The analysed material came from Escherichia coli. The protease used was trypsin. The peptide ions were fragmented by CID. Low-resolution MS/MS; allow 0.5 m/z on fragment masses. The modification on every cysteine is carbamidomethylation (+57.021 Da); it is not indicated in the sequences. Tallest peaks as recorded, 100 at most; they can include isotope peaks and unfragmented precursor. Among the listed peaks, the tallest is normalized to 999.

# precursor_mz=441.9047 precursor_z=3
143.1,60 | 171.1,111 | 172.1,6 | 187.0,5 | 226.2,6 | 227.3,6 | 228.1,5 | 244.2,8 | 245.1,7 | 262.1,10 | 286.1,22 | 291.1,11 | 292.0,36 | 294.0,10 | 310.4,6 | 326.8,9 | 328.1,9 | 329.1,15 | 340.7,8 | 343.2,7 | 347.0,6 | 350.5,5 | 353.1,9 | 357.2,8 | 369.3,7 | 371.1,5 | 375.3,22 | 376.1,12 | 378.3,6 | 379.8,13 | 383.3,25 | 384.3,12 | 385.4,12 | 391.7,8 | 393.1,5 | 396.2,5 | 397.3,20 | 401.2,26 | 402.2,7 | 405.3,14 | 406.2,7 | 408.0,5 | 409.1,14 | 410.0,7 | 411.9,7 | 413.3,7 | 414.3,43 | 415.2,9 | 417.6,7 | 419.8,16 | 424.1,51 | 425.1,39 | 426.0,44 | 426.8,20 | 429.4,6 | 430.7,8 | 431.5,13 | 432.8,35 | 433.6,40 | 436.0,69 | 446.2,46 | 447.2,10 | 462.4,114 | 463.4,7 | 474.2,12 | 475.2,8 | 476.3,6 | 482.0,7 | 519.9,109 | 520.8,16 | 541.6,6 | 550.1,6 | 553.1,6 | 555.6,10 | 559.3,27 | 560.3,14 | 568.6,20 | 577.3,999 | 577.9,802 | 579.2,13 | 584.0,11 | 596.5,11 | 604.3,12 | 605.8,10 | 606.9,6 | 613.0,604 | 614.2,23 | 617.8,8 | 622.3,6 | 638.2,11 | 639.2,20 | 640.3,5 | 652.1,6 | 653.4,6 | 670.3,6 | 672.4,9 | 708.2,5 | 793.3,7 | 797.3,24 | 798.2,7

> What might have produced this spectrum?
VADDGGHLLALSR
Confidence: 99%

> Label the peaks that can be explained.
143.1 is a2, 171.1 is b2, 286.1 is b3, 375.3 is y3, 383.3 is b8^2+, 401.2 is b4, 402.2 is b4 isotope, 446.2 is y4, 447.2 is y4 isotope, 462.4 is y9^2+, 519.9 is y10^2+, 559.3 is y5, 577.3 is y11^2+, 613.0 is y12^2+

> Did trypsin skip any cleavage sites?
No.

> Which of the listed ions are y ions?
y3, y4, y5, y9, y10, y11 and y12.